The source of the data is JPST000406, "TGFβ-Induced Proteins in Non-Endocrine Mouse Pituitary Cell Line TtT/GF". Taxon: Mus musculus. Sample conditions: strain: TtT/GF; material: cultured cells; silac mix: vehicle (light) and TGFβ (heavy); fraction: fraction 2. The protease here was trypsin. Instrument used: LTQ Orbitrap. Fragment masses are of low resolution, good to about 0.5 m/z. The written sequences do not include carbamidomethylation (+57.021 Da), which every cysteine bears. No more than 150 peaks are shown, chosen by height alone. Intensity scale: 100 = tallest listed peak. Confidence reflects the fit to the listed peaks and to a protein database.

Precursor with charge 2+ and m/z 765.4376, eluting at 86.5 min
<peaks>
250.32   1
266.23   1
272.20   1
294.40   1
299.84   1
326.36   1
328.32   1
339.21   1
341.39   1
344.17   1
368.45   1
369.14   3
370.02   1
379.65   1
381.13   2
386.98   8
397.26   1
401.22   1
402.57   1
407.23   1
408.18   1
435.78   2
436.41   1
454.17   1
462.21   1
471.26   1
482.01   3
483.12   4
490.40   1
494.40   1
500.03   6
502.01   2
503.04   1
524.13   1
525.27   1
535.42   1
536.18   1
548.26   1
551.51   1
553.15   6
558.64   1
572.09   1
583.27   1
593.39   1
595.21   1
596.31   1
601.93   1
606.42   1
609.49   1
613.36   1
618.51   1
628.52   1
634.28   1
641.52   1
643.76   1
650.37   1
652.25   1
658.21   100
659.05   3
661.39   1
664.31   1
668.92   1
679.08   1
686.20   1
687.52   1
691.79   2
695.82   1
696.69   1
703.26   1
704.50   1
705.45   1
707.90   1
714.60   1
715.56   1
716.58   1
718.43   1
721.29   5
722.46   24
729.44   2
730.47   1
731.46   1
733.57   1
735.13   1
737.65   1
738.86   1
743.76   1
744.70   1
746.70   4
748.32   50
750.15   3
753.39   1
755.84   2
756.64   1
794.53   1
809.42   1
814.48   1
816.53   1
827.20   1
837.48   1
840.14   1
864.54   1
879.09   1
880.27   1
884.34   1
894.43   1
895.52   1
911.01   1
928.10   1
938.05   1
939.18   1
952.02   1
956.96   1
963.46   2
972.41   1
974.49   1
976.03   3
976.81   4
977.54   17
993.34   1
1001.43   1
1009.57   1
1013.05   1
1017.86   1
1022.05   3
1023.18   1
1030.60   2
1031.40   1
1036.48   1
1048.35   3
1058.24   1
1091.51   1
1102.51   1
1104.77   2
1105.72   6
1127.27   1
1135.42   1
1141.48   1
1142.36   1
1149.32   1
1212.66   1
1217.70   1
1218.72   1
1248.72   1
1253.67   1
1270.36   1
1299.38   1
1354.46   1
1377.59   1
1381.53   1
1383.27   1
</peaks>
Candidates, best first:
1. DVPLGAPLCIIVEK(+6) (99%)
Modifications: a heavy SILAC label on K14 | Monoisotopic mass: 1528.8630 Da | Error: -1.6 ppm | Protein: Dihydrolipoyllysine-residue acetyltransferase component of pyruvate dehydrogenase complex, mitochondrial (Dlat, Q8BMF4) | Organism: Mus musculus | Measured neutral mass: 1528.861 Da | Order taken from the database: D1-V2, P3-L4, P7-K14
Ion assignments:
482.01 b5
553.15 b6
658.21 y12²⁺
977.54 y8
1030.60 y9-H2O
1048.35 y9
1105.72 y10